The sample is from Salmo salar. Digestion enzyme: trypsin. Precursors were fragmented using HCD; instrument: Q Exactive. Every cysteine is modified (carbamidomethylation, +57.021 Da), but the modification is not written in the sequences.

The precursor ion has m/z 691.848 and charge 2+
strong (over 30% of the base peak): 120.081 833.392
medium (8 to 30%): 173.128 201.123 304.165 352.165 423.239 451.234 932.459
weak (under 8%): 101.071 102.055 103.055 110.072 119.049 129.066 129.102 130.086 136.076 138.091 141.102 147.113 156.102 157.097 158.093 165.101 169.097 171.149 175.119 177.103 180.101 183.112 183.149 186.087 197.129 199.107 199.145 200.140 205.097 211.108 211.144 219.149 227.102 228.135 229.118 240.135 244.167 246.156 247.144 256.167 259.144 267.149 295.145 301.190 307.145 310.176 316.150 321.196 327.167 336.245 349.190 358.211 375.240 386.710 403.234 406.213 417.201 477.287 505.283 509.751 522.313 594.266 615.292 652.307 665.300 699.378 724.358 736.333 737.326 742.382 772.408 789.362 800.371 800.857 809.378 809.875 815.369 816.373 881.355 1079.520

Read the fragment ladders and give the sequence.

A precursor at m/z 691.848 with charge 2+ means a neutral mass of 1381.681 Da.

The y ions, taken from the C-terminus, build up from water plus a proton (19.018):
y1 175.119: +156.101 = R
y2 246.156: +71.037 = A
y? 594.266: +348.110 = unidentified residues
y? 665.300: +71.034 = A
y? 736.333: +71.033 = A
y? 833.392: +97.059 = P
y? 932.459: +99.067 = V
y? 1079.520: +147.061 = F
Taking the last y ion from MH+ leaves 303.17 = a gap, perhaps F + R

Reading from the N-terminal end, the b series starts at a proton (1.007):
b? 157.097: +156.090 = a gap, perhaps R, or G + V
b? 304.165: +147.068 = F
b? 451.234: +147.069 = F

So far the sequence reads (156.090 Da)FFVPAA(348.110 Da)AR, with masses in place of the unread parts.

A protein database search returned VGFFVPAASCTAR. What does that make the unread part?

VG accounts for the 156.090 gap (calc. 156.090).
SC[+57.0215]T accounts for the 348.110 gap (calc. 348.110).
Whole peptide: calculated 1381.681 Da, measured 1381.681.

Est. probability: 99%
Marked peaks: 175.119 [y1]; 246.156 [y2]; 594.266 [y5]; 665.300 [y6]; 736.333 [y7]; 833.392 [y8]; 417.201 [y8++]; 932.459 [y9]; 1079.520 [y10]; 157.097 [b2]; 304.165 [b3]; 451.234 [b4]; 158.093 [y1-NH3]; 816.373 [y8-NH3]; 129.102 [a2]; 423.239 [a4]; 141.102 [int. PA-CO]; 169.097 [int. PA]; 177.103 [int. GF-CO]; 197.129 [int. VP]; 205.097 [int. GF]; 219.149 [int. FV-CO]; 240.135 [int. PAA]; 247.144 [int. FV]; 267.149 [int. FF-CO]; 295.145 [int. FF]; 327.167 [int. PAAS]; 352.165 [int. GFF]; 120.081 [imm F]